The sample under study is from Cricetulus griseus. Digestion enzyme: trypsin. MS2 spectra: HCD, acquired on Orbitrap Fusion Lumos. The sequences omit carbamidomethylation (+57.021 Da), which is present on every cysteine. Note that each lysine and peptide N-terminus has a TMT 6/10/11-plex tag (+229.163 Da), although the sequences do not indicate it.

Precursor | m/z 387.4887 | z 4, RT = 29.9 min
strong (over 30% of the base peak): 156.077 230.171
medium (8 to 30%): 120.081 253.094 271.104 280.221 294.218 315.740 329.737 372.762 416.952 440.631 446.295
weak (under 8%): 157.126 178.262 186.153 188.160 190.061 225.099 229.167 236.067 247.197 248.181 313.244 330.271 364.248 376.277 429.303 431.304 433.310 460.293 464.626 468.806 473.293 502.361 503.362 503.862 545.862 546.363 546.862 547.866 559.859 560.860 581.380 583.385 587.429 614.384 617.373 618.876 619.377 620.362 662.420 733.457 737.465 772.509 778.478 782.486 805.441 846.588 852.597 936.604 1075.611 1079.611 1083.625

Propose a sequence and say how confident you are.
KANFKDH
Confidence: high, 99%

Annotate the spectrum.
| m/z | ion |
|---|---|
| 120.081 | immonium F |
| 156.077 | y1 |
| 230.171 | intact tag |
| 253.094 | y2-H2O |
| 271.104 | y2 |
| 294.218 | b1++ |
| 329.737 | b2++ |
| 460.293 | b4++ |
| 464.626 | b6+++ |
| 587.429 | b1 |
| 619.377 | int. NFK |
| 620.362 | int. FKD |
| 772.509 | b3 |